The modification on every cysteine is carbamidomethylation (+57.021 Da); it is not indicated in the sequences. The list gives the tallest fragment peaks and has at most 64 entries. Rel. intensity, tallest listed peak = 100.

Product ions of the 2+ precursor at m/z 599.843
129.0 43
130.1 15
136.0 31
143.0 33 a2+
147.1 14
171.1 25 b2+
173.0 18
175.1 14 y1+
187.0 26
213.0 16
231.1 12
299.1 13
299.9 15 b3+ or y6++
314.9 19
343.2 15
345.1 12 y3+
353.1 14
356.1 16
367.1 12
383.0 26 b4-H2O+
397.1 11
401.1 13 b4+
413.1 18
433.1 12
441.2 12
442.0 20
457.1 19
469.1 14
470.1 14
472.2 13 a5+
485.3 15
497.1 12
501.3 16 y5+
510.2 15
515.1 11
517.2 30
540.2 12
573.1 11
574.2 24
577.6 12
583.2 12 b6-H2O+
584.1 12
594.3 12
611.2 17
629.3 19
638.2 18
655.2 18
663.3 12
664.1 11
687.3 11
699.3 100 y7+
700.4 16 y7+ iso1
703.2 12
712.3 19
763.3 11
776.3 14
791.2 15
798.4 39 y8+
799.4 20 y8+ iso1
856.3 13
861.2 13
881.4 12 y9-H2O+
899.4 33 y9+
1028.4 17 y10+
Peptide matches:
1. GIETVTPGVIGR (near certain)
Molecular formula: C52H91N15O17 | Calculated monoisotopic mass: 1197.6717 Da | Bonds covered: 7 of 11 | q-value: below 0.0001 | From protein: Metal-binding protein (Tery_0040, Q11AB6) | Observed mass: 1197.671 Da | Order taken from the database: G1-I2, T6-P7, G8-V9, I10-G11

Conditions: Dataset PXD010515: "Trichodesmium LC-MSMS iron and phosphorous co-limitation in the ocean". Sample organism: Trichodesmium erythraeum IMS101. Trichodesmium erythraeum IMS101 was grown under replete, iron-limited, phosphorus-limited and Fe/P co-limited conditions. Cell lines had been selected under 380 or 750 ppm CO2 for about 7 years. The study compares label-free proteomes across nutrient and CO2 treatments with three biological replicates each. Recorded for this sample: strain: IMS101. The protease used was trypsin. Spectra from Orbitrap Fusion. Fragments were measured at unit resolution, so match them within 0.5 m/z.